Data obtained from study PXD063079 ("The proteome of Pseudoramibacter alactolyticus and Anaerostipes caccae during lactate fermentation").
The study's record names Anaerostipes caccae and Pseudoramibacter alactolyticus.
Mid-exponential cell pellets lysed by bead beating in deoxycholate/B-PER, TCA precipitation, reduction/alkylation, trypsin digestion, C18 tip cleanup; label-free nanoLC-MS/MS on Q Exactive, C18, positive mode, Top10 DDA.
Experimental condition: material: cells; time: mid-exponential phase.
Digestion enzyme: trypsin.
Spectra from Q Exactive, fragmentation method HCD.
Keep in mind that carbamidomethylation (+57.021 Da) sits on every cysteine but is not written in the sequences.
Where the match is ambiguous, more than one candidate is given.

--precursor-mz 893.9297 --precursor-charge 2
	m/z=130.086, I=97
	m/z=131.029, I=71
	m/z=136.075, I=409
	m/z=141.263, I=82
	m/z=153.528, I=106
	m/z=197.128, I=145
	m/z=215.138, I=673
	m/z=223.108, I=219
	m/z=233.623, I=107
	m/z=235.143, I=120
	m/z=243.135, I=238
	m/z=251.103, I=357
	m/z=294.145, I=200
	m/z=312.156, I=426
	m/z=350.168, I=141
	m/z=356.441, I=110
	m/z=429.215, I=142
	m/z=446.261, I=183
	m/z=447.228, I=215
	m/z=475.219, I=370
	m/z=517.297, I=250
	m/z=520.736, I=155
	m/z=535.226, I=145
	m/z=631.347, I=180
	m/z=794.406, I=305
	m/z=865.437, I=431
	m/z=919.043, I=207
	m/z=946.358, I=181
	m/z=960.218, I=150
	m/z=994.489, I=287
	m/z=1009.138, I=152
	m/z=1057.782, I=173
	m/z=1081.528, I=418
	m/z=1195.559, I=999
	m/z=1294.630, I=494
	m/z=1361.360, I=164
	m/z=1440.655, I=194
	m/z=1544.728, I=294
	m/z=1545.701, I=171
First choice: EISYVNSEAYNAGELK (0.99)
Theoretical neutral mass: 1785.8421 Da; Error: +1.5 ppm; Matched intensity: 70%; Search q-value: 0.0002; Observed mass: 1785.845 Da; Residues the ladder does not order: E1-I2, S3-Y4, G13-K16
Fragment matches:
446.26,y4
517.30,y5 +A
631.35,y6 +N
794.41,y7 +Y
865.44,y8 +A
994.49,y9 +E
1081.53,y10 +S
1195.56,y11 +N
1294.63,y12 +V
1544.73,y14 +SY
243.14,b2 +EI
130.09,y1-NH3
1440.66,y13-NH3
312.16,b3-H2O
475.22,b4-H2O
215.14,a2
223.11,int. SY-CO
251.10,int. SY
136.08,immonium Y